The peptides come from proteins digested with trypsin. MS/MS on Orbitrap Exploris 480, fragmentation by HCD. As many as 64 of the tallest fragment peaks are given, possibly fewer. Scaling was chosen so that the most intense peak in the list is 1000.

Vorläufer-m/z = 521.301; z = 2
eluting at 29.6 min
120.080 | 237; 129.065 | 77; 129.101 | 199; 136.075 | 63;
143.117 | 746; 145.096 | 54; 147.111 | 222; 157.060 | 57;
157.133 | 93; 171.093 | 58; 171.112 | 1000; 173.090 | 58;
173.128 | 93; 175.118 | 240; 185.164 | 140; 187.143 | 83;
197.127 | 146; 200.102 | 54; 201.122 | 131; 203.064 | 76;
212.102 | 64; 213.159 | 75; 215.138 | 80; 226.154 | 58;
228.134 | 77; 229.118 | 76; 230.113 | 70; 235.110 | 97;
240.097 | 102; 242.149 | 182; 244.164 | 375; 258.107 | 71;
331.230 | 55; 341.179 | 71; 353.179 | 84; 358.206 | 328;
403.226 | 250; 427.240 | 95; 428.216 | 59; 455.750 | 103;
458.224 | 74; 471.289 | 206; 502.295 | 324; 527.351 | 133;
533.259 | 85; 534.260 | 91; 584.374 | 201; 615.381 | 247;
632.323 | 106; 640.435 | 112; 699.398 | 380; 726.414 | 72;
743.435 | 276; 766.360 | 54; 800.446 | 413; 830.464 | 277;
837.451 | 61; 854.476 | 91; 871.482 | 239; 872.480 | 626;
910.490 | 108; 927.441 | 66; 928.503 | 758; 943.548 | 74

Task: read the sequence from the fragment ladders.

The precursor ion (m/z 521.301, charge 2+) has a neutral mass of 1040.587 Da.

y series, reading in from the C-terminus, initial value water plus a proton (19.018):
y1 147.111: +128.093 = K
y2 244.164: +97.053 = P
y3 358.206: +114.042 = N
y4 471.289: +113.083 = L/I
y5 584.374: +113.085 = L/I
y6 699.398: +115.024 = D
y7 800.446: +101.048 = T
y8 871.482: +71.036 = A
y9 928.503: +57.021 = G
Step from the final y ion to the whole peptide (MH+): 113.09 = L/I

b series read N-terminus first; origin at a proton (1.007):
b2 171.112: +170.105 = possibly A + V, or G + L/I (order not shown)
b3 242.149: +71.037 = A
b5 458.224: +216.075 = possibly D + T, or E + S (order not shown)

Record: peptide LGATDLINPK, matched; mass 1040.587 Da, calculated. Caveat: nothing in these steps tells L from I.

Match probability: 0.99
Ions assigned:
m/z 147.111: y1
m/z 244.164: y2
m/z 358.206: y3
m/z 471.289: y4
m/z 584.374: y5
m/z 699.398: y6
m/z 800.446: y7
m/z 871.482: y8
m/z 928.503: y9
m/z 171.112: b2
m/z 242.149: b3
m/z 458.224: b5
m/z 129.101: y1-H2O
m/z 226.154: y2-H2O
m/z 341.179: y3-NH3
m/z 427.240: y8-H2O^2+
m/z 910.490: y9-H2O
m/z 455.750: y9-H2O^2+
m/z 143.117: a2
m/z 129.065: internal GA
m/z 145.096: internal AT-CO
m/z 173.090: internal AT
m/z 201.122: internal DL-CO
m/z 212.102: internal NP
m/z 228.134: internal IN
m/z 229.118: internal DL
m/z 230.113: internal GAT